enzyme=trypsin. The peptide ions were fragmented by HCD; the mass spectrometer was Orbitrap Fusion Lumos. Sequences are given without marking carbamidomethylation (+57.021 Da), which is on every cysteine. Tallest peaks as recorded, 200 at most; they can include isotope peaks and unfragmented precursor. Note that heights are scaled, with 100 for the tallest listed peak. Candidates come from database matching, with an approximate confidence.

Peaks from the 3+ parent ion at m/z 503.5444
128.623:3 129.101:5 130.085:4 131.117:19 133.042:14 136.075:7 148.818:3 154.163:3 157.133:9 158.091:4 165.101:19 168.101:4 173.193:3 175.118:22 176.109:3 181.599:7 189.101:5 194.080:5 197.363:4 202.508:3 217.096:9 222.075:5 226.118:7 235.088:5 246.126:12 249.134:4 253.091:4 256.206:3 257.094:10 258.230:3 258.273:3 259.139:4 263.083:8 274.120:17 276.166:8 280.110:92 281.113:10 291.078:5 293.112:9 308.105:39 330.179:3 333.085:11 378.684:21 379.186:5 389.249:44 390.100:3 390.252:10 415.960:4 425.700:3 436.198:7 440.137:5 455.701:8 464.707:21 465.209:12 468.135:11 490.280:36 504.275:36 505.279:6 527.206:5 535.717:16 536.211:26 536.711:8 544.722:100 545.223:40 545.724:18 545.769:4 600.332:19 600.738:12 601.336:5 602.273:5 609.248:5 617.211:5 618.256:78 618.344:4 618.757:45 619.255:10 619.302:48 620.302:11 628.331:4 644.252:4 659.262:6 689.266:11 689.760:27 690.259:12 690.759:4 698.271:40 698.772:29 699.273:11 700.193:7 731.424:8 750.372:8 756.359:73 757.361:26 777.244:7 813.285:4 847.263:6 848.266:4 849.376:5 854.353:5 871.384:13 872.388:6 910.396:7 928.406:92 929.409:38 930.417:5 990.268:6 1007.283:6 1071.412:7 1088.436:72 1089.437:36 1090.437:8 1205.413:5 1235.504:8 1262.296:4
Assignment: ICFCGDHDDLTR
Match confidence: secure, 99%
Molecular formula: C61H93N19O22S2 | Theoretical neutral mass: 1507.6184 Da | Mass error: -4.7 ppm | Backbone bonds with an ion: 10 of 11 | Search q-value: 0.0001 | Neutral mass: 1507.611 Da
Peak annotations: 544.722 y9++, 928.406 y8, 280.110 internal CF-CO, 618.256 y10++, 756.359 y6, 1088.436 y9, 619.302 y5, 618.757 y10++ isotope, 389.249 y3, 698.271 y11++, 545.223 y9++ isotope, 308.105 internal CF, 929.409 y8 isotope, 1089.437 y9 isotope, 698.772 y11++ isotope, 689.760 y11-NH3++, 757.361 y6 isotope, 536.211 y9-NH3++, 175.118 y1, 378.684 y6++, 464.707 y8++, 545.724 y9++ 2nd isotope, 274.120 b2, 535.717 y9-H2O++, 133.042 immonium C(cam), 871.384 y7, 246.126 a2, 690.259 y11-NH3++ isotope, 465.209 y8++ isotope, 620.302 y5 isotope, 689.266 y11-H2O++, 333.085 internal CGD, 468.135 internal CFC, 699.273 y11++ 2nd isotope, 281.113 internal CF-CO isotope, 619.255 y10++ 2nd isotope, 390.252 y3 isotope, 276.166 y2, 536.711 y9-NH3++ isotope, 1235.504 y10, 455.701 y8-H2O++, 1090.437 y9 2nd isotope, 910.396 y8-H2O, 436.198 y7++, 1071.412 y9-NH3, 872.388 y7 isotope, 854.353 y7-NH3, 930.417 y8 2nd isotope, 609.248 y10-H2O++, 379.186 y6++ isotope, 602.273 y5-NH3, 259.139 y2-NH3, 690.759 y11-NH3++ 2nd isotope, 253.091 internal DH, 158.091 y1-NH3